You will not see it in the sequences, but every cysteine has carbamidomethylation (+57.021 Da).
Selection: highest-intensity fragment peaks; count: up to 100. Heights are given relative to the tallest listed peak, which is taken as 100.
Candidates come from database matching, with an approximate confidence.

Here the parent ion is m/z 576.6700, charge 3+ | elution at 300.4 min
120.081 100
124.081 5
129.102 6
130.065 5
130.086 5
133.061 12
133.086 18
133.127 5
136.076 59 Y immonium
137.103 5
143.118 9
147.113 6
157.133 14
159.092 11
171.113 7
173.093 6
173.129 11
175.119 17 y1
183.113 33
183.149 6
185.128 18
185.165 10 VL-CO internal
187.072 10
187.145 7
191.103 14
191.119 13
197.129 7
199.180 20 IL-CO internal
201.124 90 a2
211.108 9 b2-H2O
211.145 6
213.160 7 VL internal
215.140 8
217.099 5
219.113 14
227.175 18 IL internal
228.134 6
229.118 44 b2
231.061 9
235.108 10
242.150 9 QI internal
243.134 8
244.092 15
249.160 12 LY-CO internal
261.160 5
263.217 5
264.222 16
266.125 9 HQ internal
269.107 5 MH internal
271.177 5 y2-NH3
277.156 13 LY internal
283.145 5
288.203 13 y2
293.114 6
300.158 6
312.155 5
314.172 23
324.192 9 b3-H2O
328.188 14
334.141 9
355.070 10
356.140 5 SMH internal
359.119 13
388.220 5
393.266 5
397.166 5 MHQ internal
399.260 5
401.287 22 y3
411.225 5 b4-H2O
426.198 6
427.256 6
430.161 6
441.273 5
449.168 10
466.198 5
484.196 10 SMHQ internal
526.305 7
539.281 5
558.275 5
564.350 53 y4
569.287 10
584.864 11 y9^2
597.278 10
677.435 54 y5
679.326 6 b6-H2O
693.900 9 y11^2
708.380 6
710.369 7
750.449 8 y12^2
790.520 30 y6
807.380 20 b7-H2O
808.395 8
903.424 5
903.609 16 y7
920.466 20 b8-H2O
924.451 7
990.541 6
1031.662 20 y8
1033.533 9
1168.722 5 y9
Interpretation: EVLSMHQILLYLLR
Confidence in the match: confident
Modified residues: none | Error: +4.5 ppm | Bonds covered: 11 of 13 | Protein match: Ribonuclease 3 (DROSHA, Q9NRR4) | Protein's organism: Homo sapiens | Observed mass: 1726.988 Da | Order not shown by the fragments: E1-V2, S4-M5

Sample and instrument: In terms of species, the sample is from Homo sapiens. Sample details: material: cells. Peptides were produced with trypsin as the protease. These are HCD spectra.